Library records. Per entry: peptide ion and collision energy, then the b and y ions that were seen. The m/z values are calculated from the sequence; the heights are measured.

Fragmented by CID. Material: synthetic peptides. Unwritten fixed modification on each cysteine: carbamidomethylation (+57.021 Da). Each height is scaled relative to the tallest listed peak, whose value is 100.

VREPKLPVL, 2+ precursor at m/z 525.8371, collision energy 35
-----
231.170: 3 <y2>
256.177: 3 <b2>
285.205: 1 <y5^2>
305.687: 1 <b5^2>
328.223: 34 <y3>
333.731: 1 <y6^2>
362.229: 2 <b6^2>
385.219: 11 <b3>
398.252: 1 <y7^2>
410.756: 11 <b7^2>
441.307: 8 <y4>
460.290: 100 <b8^2>
476.303: 1 <y8^2>
482.272: 2 <b4>
569.402: 1 <y5>
610.367: 18 <b5>
666.455: 6 <y6>
723.451: 74 <b6>
795.497: 2 <y7>
820.504: 1 <b7>
919.572: 1 <b8>
-----

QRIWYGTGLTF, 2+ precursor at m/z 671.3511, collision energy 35
-----
267.134: 27 <y2>
285.167: 5 <b2>
374.200: 1 <b5^2>
380.218: 2 <y3>
398.251: 6 <b3>
437.239: 3 <y4>
453.235: 3 <b7^2>
481.746: 4 <b8^2>
538.287: 21 <y5>
538.288: 21 <b9^2>
584.330: 19 <b4>
588.812: 100 <b10^2>
595.309: 17 <y6>
607.322: 3 <y10^2>
747.394: 23 <b5>
758.372: 16 <y7>
804.415: 5 <b6>
905.463: 13 <b7>
944.451: 6 <y8>
962.484: 7 <b8>
1057.535: 6 <y9>
1075.568: 45 <b9>
1176.616: 4 <b10>
1213.636: 1 <y10>
-----

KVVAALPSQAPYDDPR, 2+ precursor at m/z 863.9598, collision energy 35
-----
272.172: 29 <y2>
327.239: 3 <b3>
387.199: 2 <y3>
398.276: 2 <b4>
469.313: 4 <b5>
481.222: 1 <y8^2>
483.293: 2 <b10^2>
502.226: 1 <y4>
524.738: 1 <y9^2>
573.265: 1 <y10^2>
582.397: 38 <b6>
613.351: 1 <b12^2>
629.807: 1 <y11^2>
665.289: 1 <y5>
665.325: 1 <y12^2>
679.450: 1 <b7>
700.844: 1 <y13^2>
728.378: 1 <b14^2>
750.378: 2 <y14^2>
762.342: 11 <y6>
766.482: 1 <b8>
799.912: 2 <y15^2>
833.379: 7 <y7>
894.541: 5 <b9>
961.437: 1 <y8>
965.578: 11 <b10>
1048.469: 3 <y9>
1062.631: 1 <b11>
1145.522: 100 <y10>
1225.694: 1 <b12>
1258.606: 13 <y11>
1329.643: 6 <y12>
1340.721: 9 <b13>
1400.680: 5 <y13>
1455.748: 82 <b14>
1499.749: 3 <y14>
1552.801: 1 <b15>
1598.817: 1 <y15>
-----

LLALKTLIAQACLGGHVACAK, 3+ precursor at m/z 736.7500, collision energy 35
-----
218.150: 3 <y2>
227.175: 17 <b2>
270.199: 4 <b5^2>
298.213: 27 <b3>
343.176: 9 <y6^2>
377.265: 15 <b7^2>
378.181: 29 <y3>
400.198: 9 <y8^2>
411.297: 18 <b4>
449.218: 22 <y4>
456.740: 21 <y9^2>
469.326: 7 <b9^2>
533.355: 16 <b10^2>
539.392: 20 <b5>
548.286: 29 <y5>
572.273: 35 <y11^2>
636.303: 29 <y12^2>
640.439: 25 <b6>
648.889: 24 <b12^2>
671.821: 48 <y13^2>
685.345: 30 <y6>
705.431: 14 <b13^2>
728.363: 74 <y14^2>
742.366: 3 <y7>
753.523: 13 <b7>
762.453: 15 <b15^2>
784.905: 22 <y15^2>
799.388: 71 <y8>
830.982: 20 <b16^2>
835.429: 100 <y16^2>
866.607: 32 <b8>
880.516: 25 <b17^2>
899.477: 81 <y17^2>
912.472: 42 <y9>
916.035: 20 <b18^2>
937.644: 48 <b9>
956.019: 27 <y18^2>
991.537: 73 <y19^2>
996.050: 35 <b19^2>
1031.569: 47 <b20^2>
1048.079: 14 <y20^2>
1065.703: 15 <b10>
1072.503: 19 <y10>
1136.740: 13 <b11>
1143.540: 16 <y11>
1271.598: 7 <y12>
1296.771: 7 <b12>
1342.635: 5 <y13>
1409.855: 1 <b13>
1466.876: 1 <b14>
1523.898: 2 <b15>
-----

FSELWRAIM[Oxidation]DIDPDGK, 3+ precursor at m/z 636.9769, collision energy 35
-----
204.134: 5 <y2>
235.108: 9 <b2>
266.124: 1 <y5^2>
319.161: 1 <y3>
364.150: 10 <b3>
380.180: 1 <y7^2>
410.211: 3 <b6^2>
416.214: 36 <y4>
445.730: 2 <b7^2>
453.697: 8 <y8^2>
477.234: 14 <b4>
502.272: 16 <b8^2>
510.239: 8 <y9^2>
531.241: 23 <y5>
545.758: 5 <y10^2>
575.789: 16 <b9^2>
623.808: 39 <y11^2>
633.303: 1 <b10^2>
644.325: 5 <y6>
663.314: 5 <b5>
689.845: 16 <b11^2>
716.848: 100 <y12^2>
747.358: 38 <b12^2>
759.352: 24 <y7>
773.390: 56 <y13^2>
795.885: 1 <b13^2>
819.415: 10 <b6>
837.911: 68 <y14^2>
853.398: 4 <b14^2>
881.427: 39 <y15^2>
881.909: 39 <b15^2>
890.452: 12 <b7>
906.387: 33 <y8>
1003.536: 10 <b8>
1019.471: 3 <y9>
1090.509: 1 <y10>
1150.571: 1 <b9>
1265.598: 1 <b10>
1378.682: 1 <b11>
1493.709: 1 <b12>
-----

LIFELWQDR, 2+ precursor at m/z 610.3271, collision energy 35
-----
175.119: 2 <y1>
227.175: 22 <b2>
290.146: 12 <y2>
302.646: 1 <y4^2>
359.188: 1 <y5^2>
374.244: 7 <b3>
418.204: 31 <y3>
423.709: 1 <y6^2>
497.243: 64 <y7^2>
503.286: 28 <b4>
553.785: 3 <y8^2>
604.284: 55 <y4>
616.370: 16 <b5>
717.368: 37 <y5>
802.450: 19 <b6>
846.410: 26 <y6>
930.508: 10 <b7>
993.479: 100 <y7>
1045.535: 4 <b8>
1106.563: 1 <y8>
-----

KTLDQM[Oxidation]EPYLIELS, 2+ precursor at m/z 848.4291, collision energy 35
-----
343.234: 1 <b3>
348.177: 4 <y3>
458.261: 1 <b4>
461.261: 3 <y4>
480.229: 1 <b8^2>
561.760: 1 <b9^2>
574.345: 1 <y5>
586.320: 2 <b5>
618.302: 5 <b10^2>
674.844: 15 <b11^2>
733.355: 3 <b6>
737.408: 1 <y6>
739.366: 89 <b12^2>
795.908: 100 <b13^2>
834.461: 8 <y7>
862.398: 8 <b7>
959.450: 1 <b8>
963.503: 1 <y8>
1110.539: 1 <y9>
1122.514: 7 <b9>
1235.598: 15 <b10>
1238.597: 2 <y10>
1348.682: 30 <b11>
1353.624: 1 <y11>
1466.708: 1 <y12>
1477.724: 5 <b12>
1567.756: 1 <y13>
-----

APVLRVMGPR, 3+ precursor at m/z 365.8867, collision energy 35
-----
136.589: 1 <y2^2>
165.100: 1 <y3^2>
169.097: 9 <b2>
175.119: 1 <y1>
230.620: 1 <y4^2>
268.166: 2 <b3>
269.179: 1 <b5^2>
272.172: 1 <y2>
280.155: 1 <y5^2>
318.713: 1 <b6^2>
329.193: 2 <y3>
358.205: 3 <y6^2>
381.250: 1 <b4>
384.233: 2 <b7^2>
412.744: 1 <b8^2>
414.747: 24 <y7^2>
460.234: 2 <y4>
461.271: 1 <b9^2>
464.281: 100 <y8^2>
512.808: 20 <y9^2>
537.351: 1 <b5>
559.302: 1 <y5>
636.419: 1 <b6>
715.403: 1 <y6>
767.460: 1 <b7>
-----

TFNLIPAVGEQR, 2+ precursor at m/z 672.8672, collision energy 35
-----
249.123: 1 <b2>
303.178: 1 <y2>
330.177: 1 <y6^2>
363.166: 2 <b3>
378.704: 1 <y7^2>
432.220: 1 <y3>
435.246: 1 <y8^2>
476.250: 11 <b4>
489.242: 6 <y4>
548.809: 2 <y10^2>
588.310: 3 <y5>
589.334: 44 <b5>
622.343: 2 <y11^2>
659.347: 1 <y6>
686.387: 1 <b6>
756.400: 100 <y7>
757.424: 25 <b7>
856.493: 4 <b8>
869.484: 10 <y8>
913.514: 1 <b9>
982.568: 1 <y9>
1042.557: 1 <b10>
1096.611: 2 <y10>
1170.615: 1 <b11>
-----

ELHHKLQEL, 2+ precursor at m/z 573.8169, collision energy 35
-----
243.134: 16 <b2>
259.130: 1 <b4^2>
261.145: 4 <y2>
323.177: 1 <b5^2>
380.193: 20 <b3>
384.224: 6 <y6^2>
389.203: 5 <y3>
443.748: 18 <b7^2>
452.754: 100 <y7^2>
502.287: 5 <y4>
508.270: 55 <b8^2>
509.296: 15 <y8^2>
517.252: 20 <b4>
630.382: 28 <y5>
645.347: 6 <b5>
758.431: 5 <b6>
767.441: 55 <y6>
886.489: 13 <b7>
904.500: 5 <y7>
1015.532: 1 <b8>
-----

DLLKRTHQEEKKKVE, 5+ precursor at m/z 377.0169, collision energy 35
-----
148.060: 10 <y1>
168.444: 1 <y4^3>
188.116: 1 <y3^2>
209.471: 1 <b5^3>
211.143: 3 <y5^3>
229.118: 14 <b2>
243.154: 1 <b6^3>
247.129: 5 <y2>
252.163: 7 <y4^2>
254.157: 2 <y6^3>
297.171: 2 <y7^3>
313.703: 2 <b5^2>
331.526: 6 <b8^3>
339.857: 34 <y8^3>
374.540: 1 <b9^3>
375.224: 1 <y3>
380.732: 8 <y6^2>
417.554: 33 <b10^3>
432.756: 100 <b7^2>
445.253: 98 <y7^2>
460.253: 4 <b11^3>
470.297: 3 <b4>
471.260: 12 <y11^3>
496.785: 9 <b8^2>
503.319: 28 <y4>
509.282: 34 <y8^2>
513.958: 18 <y12^3>
545.649: 6 <b13^3>
561.307: 12 <b9^2>
577.812: 1 <y9^2>
578.672: 1 <b14^3>
589.348: 1 <y14^3>
625.828: 5 <b10^2>
626.398: 6 <b5>
628.336: 2 <y10^2>
631.414: 1 <y5>
706.386: 1 <y11^2>
727.446: 1 <b6>
760.456: 1 <y6>
770.434: 1 <y12^2>
864.505: 1 <b7>
883.518: 1 <y14^2>
889.499: 1 <y7>
-----

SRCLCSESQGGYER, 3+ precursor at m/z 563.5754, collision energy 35
-----
175.119: 2 <y1>
202.589: 1 <b3^2>
234.116: 1 <y3^2>
244.140: 3 <b2>
259.131: 1 <b4^2>
262.627: 1 <y4^2>
291.138: 1 <y5^2>
304.162: 7 <y2>
339.147: 7 <b5^2>
355.167: 8 <y6^2>
382.663: 5 <b6^2>
398.683: 23 <y7^2>
404.171: 1 <b3>
447.184: 36 <b7^2>
463.204: 2 <y8^2>
467.225: 9 <y3>
490.700: 40 <b8^2>
506.720: 10 <y9^2>
517.255: 12 <b4>
524.246: 25 <y4>
554.729: 60 <b9^2>
581.268: 100 <y5>
583.240: 27 <b10^2>
586.735: 6 <y10^2>
611.751: 8 <b11^2>
643.278: 1 <y11^2>
677.286: 14 <b5>
693.282: 7 <b12^2>
709.326: 23 <y6>
723.293: 5 <y12^2>
757.804: 8 <b13^2>
764.318: 6 <b6>
796.358: 30 <y7>
801.343: 1 <y13^2>
893.360: 20 <b7>
925.401: 3 <y8>
980.392: 6 <b8>
1012.433: 4 <y9>
1108.451: 1 <b9>
1222.494: 1 <b11>
-----

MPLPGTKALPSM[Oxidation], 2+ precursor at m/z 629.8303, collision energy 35
-----
229.101: 2 <b2>
253.085: 6 <y2>
342.185: 63 <b3>
350.138: 29 <y3>
363.204: 2 <b7^2>
382.205: 5 <y7^2>
439.237: 3 <b4>
455.265: 1 <b9^2>
459.242: 16 <y9^2>
463.222: 5 <y4>
496.259: 12 <b5>
503.791: 6 <b10^2>
515.784: 31 <y10^2>
547.307: 36 <b11^2>
564.310: 16 <y11^2>
597.307: 4 <b6>
662.354: 2 <y6>
725.401: 2 <b7>
763.402: 2 <y7>
796.439: 4 <b8>
820.423: 7 <y8>
909.523: 35 <b9>
917.476: 100 <y9>
1006.575: 5 <b10>
1030.560: 9 <y10>
1093.607: 70 <b11>
1127.613: 2 <y11>
-----